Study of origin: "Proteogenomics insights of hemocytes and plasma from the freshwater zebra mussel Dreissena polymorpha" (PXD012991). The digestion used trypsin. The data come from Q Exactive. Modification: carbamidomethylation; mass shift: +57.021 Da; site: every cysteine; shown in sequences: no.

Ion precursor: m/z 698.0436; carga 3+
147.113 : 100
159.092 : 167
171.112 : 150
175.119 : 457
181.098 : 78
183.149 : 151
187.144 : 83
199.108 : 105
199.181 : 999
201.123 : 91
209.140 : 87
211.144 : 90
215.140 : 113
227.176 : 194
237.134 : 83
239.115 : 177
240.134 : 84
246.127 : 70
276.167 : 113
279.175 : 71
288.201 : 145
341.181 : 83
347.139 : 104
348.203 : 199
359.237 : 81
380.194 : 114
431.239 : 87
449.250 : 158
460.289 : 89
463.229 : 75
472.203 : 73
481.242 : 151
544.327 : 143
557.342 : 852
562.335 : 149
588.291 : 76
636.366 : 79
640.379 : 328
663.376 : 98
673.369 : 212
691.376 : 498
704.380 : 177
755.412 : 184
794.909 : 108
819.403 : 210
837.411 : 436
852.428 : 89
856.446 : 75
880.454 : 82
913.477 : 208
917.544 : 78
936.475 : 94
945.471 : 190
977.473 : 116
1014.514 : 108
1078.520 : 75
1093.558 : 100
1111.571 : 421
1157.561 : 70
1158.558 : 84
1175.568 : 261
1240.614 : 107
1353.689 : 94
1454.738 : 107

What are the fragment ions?
175.12 -> y1; 199.18 -> a2; 227.18 -> b2; 279.18 -> y5++; 288.20 -> y2; 348.20 -> internal PLH; 359.24 -> y3; 449.25 -> internal PLHT; 460.29 -> y4; 472.20 -> internal PTGTD; 481.24 -> internal HTLE; 557.34 -> y5; 562.34 -> internal PLHTL; 588.29 -> y11++; 640.38 -> y6-CH4SO; 691.38 -> internal PLHTLE; 704.38 -> y6; 819.40 -> y7; 913.48 -> y9-CH4SO; 917.54 -> b8; 977.47 -> y9; 1078.52 -> y10; 1111.57 -> y11-CH4SO; 1157.56 -> y11-H2O; 1158.56 -> y11-NH3; 1175.57 -> y11; 1240.61 -> y12-CH4SO

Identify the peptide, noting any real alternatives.
- LIPLHTLEPTGTDM[Oxidation]PTALR, probability 99%

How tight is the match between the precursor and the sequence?
Calculation gives m/z 698.0418, hence an error of +2.6 ppm.

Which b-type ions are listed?
b2 and b8.

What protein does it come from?
Uncharacterized protein (DPMN_034444, A0A9D4M7J5), residues 415 to 433.